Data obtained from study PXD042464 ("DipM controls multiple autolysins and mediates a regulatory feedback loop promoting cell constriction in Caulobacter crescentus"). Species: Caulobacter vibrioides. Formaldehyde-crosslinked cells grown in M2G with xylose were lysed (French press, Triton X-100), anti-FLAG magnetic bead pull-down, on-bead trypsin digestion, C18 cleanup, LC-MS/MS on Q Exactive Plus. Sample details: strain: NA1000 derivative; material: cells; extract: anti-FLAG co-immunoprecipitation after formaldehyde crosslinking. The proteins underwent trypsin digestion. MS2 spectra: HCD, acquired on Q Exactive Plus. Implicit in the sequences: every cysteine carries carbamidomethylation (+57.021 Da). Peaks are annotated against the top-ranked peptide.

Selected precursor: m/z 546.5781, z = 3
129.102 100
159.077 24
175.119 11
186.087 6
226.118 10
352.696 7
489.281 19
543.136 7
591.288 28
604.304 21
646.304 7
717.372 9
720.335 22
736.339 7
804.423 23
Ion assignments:
175.119	y1
591.288	y4
720.335	y5
Candidate sequences:
1) GDKADGDKMEWTER, 0.60
Precursor neutral mass: 1636.712 Da